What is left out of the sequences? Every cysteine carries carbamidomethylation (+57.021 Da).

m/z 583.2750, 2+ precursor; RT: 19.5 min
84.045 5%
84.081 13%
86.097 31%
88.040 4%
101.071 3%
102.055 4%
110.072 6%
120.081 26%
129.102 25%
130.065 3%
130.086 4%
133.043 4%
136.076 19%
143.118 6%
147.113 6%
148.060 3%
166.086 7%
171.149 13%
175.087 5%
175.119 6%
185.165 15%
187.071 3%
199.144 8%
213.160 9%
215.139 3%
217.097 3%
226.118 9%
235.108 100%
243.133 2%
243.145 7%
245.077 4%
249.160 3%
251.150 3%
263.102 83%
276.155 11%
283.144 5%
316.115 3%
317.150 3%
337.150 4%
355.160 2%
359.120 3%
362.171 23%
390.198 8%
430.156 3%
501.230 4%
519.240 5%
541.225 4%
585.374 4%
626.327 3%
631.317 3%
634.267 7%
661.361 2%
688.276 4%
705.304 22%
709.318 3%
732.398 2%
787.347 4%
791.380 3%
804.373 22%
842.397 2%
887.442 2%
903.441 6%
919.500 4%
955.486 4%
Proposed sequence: DFVVADENKE [99%]
Mods: none; Chemical formula: C50H76N12O20; Calculated mass: 1164.5299 Da; Cleavages seen: 8 of 9; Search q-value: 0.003; Protein's organism: Coprothermobacter proteolyticus; Observed mass: 1164.535 Da; Residues whose order the peaks leave open: D1-F2
Labelled peaks:
84.045 5% <immonium E-H2O>
84.081 13% <immonium K-NH3>
86.097 31% <none>
88.040 4% <a1>
101.071 3% <none>
102.055 4% <immonium E>
110.072 6% <none>
120.081 26% <immonium F>
129.102 25% <none>
130.065 3% <none>
130.086 4% <none>
133.043 4% <none>
136.076 19% <none>
143.118 6% <none>
147.113 6% <none>
148.060 3% <y1>
166.086 7% <none>
171.149 13% <VV-CO internal>
175.087 5% <none>
175.119 6% <none>
185.165 15% <none>
187.071 3% <AD internal>
199.144 8% <VV internal>
213.160 9% <none>
215.139 3% <none>
217.097 3% <none>
226.118 9% <none>
235.108 100% <a2>
243.133 2% <none>
243.145 7% <NK internal>
245.077 4% <DE internal>
249.160 3% <none>
251.150 3% <none>
263.102 83% <b2>
276.155 11% <y2>
283.144 5% <none>
316.115 3% <ADE internal>
317.150 3% <none>
337.150 4% <none>
355.160 2% <none>
359.120 3% <DEN internal>
362.171 23% <b3>
390.198 8% <y3>
430.156 3% <ADEN internal>
501.230 4% <y4-H2O>
519.240 5% <y4>
541.225 4% <none>
585.374 4% <none>
626.327 3% <none>
631.317 3% <none>
634.267 7% <y5>
661.361 2% <none>
688.276 4% <y6-NH3>
705.304 22% <y6>
709.318 3% <none>
732.398 2% <none>
787.347 4% <y7-NH3>
791.380 3% <none>
804.373 22% <y7>
842.397 2% <none>
887.442 2% <none>
903.441 6% <y8>
919.500 4% <none>
955.486 4% <none>

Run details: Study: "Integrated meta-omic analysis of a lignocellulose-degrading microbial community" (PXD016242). Conditions of this sample: organism: SEM1b microbial consortium (Ruminiclostridium thermocellum, Coprothermobacter proteolyticus, Methanothermobacter thermautotrophicus and others); material: cells from culture; medium: spruce cellulose medium; time: 38 h. Protein digestion was performed with trypsin. Instrument: Q Exactive, HCD.